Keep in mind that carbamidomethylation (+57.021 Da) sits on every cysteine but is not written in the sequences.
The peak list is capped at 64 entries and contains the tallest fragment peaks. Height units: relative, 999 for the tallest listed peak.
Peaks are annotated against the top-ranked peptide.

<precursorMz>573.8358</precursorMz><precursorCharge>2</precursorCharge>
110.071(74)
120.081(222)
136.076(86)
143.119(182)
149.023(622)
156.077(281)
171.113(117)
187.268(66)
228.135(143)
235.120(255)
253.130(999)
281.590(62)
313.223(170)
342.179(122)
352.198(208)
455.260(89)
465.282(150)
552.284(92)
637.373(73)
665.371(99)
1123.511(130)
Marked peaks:
156.077: y1 +H
253.130: y2 +P
352.198: y3 +V
465.282: y4 +L
171.113: b2 +LG
228.135: b3 +G
455.260: b5 +IN
235.120: y2-H2O
552.284: b6-NH3
665.371: b7-NH3
143.119: a2
342.179: internal INN
110.071: imm. H
Candidate sequences:
  LGGINNILVPH (confidence 0.99)
Modified residues: none | Mass error: +1.2 ppm | Matched intensity: 66% | Cleavages seen: 7 of 10 | Observed mass: 1145.657 Da | Cleavage: one end was not made by the enzyme

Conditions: Organism(s): Homo sapiens. The study asks how the ubiquitin ligase adaptor SPOP modifies ZMYND8 in clear cell renal cell carcinoma and drives mTOR inhibitor resistance. For this dataset, tagged ZMYND8 was co-expressed with ubiquitin and SPOP in 293T cells and immunopurified (anti-HA or anti-Flag) to map ubiquitination sites. Sample details: strain: HEK293T; material: cell lysate immunoprecipitate; genotype: overexpression of tagged ZMYND8, ubiquitin and SPOP. Enzymatic digestion was performed using trypsin. Instrument of acquisition: LTQ Orbitrap Elite. Peaks come from MaxQuant's processed lists, in which most multiply charged fragments are given as 1+.